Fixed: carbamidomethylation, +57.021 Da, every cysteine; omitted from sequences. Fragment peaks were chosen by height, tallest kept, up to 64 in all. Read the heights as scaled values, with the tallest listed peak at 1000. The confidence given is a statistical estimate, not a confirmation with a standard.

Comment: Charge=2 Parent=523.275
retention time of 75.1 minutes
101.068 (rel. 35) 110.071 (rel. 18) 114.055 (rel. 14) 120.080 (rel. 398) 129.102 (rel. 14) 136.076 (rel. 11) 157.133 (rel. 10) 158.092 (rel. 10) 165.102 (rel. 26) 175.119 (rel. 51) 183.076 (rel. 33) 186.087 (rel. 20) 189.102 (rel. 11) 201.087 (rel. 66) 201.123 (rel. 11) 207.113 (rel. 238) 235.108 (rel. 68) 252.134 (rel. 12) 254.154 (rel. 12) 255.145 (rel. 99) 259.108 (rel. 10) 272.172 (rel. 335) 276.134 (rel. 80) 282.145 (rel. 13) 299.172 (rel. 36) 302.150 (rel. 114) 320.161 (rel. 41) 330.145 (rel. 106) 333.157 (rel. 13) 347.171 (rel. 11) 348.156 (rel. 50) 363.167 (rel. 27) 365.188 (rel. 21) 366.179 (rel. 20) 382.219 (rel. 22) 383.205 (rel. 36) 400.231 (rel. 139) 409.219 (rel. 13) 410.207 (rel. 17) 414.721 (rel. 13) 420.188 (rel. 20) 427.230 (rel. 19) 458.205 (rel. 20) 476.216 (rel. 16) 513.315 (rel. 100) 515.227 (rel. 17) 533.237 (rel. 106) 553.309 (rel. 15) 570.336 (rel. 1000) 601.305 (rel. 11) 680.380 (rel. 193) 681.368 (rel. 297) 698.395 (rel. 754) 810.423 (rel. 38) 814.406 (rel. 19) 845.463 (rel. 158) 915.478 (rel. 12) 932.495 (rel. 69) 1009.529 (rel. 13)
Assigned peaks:
  175.119 y1
  272.172 y2
  400.231 y3
  513.315 y4
  570.336 y5
  698.395 y6
  845.463 y7
  932.495 y8
  114.055 b1
  201.087 b2
  348.156 b3
  476.216 b4
  533.237 b5
  158.092 y1-NH3
  255.145 y2-NH3
  382.219 y3-H2O
  383.205 y3-NH3
  553.309 y5-NH3
  681.368 y6-NH3
  414.721 y7-NH3²⁺
  183.076 b2-H2O
  330.145 b3-H2O
  458.205 b4-H2O
  515.227 b5-H2O
  320.161 a3
  186.087 internal QG
  207.113 internal SF-CO
  235.108 internal SF
  276.134 internal FQ
  299.172 internal QGL
  333.157 internal FQG
  363.167 internal SFQ
  420.188 internal SFQG
  427.230 internal QGLQ
  120.080 immonium F
Best candidate: (ac)-ASFQGLQPR (almost certain)
Molecular formula: C46H72N14O14 | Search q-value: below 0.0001 | Source protein: Vps16 N-terminal domain-containing protein (g.23180, A0A1B6G3L0) | Observed mass: 1044.535 Da | Residues the ladder does not order: none

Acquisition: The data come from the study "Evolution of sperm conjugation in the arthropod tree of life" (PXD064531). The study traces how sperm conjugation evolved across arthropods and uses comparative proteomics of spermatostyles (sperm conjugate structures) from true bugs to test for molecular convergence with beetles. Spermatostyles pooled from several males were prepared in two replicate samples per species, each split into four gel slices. Experimental condition: organism: Cuerna striata; material: spermatostyles (pooled from several males); extract: SDS-PAGE gel slice, in-gel tryptic digest; fraction: gel slice 2. The peptides result from digestion with trypsin. Analysis was carried out on Orbitrap Fusion Lumos.